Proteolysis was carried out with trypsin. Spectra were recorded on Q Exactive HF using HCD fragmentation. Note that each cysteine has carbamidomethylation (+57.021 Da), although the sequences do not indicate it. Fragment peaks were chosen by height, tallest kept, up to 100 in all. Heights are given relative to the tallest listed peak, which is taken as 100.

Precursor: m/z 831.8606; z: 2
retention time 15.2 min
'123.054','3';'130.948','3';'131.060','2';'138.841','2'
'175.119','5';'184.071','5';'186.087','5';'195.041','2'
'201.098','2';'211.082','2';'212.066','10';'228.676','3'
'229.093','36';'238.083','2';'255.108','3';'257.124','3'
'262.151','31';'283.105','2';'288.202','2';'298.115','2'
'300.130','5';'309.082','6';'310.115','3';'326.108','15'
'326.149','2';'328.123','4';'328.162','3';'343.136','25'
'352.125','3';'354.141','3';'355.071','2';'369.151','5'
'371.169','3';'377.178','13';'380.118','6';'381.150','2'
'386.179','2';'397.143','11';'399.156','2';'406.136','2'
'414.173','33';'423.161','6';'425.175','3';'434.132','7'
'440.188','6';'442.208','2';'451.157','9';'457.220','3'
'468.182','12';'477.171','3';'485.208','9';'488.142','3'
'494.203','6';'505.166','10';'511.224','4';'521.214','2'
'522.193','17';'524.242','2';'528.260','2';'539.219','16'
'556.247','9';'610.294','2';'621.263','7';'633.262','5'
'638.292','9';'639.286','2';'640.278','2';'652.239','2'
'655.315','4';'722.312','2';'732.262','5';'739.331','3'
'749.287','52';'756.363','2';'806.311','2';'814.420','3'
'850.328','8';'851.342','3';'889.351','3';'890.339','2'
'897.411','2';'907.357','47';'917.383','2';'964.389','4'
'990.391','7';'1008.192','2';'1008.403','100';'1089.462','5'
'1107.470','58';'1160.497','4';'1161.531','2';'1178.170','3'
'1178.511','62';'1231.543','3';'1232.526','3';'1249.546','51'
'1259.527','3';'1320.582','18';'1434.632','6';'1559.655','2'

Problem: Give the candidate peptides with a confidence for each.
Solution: NNNAAAVTGTPCDDSR (99%)

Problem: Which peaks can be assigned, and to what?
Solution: y1 (175.119) | y2 (262.151) | y3 (377.178) | y5 (652.239) | y6 (749.287) | y7 (850.328) | y8 (907.357) | y9 (1008.403) | y10 (1107.470) | y11 (1178.511) | y12 (1249.546) | y13 (1320.582) | y14 (1434.632) | b2 (229.093) | b3 (343.136) | b4 (414.173) | b5 (485.208) | b6 (556.247) | b7 (655.315) | b8 (756.363) | y6-NH3 (732.262) | y8-H2O (889.351) | y9-H2O (990.391) | y10-H2O (1089.462) | y11-H2O (1160.497) | y12-H2O (1231.543) | y12-NH3 (1232.526) | b2-H2O (211.082) | b2-NH3 (212.066) | b3-NH3 (326.108) | b4-NH3 (397.143) | b5-NH3 (468.182) | b6-NH3 (539.219) | b7-NH3 (638.292) | b8-NH3 (739.331) | b10-NH3 (897.411) | a2 (201.098) | a4 (386.179) | NA internal (186.087) | NAA internal (257.124) | NNA internal (300.130) | NAAA internal (328.162) | NNAA internal (371.169) | PCDD internal (488.142)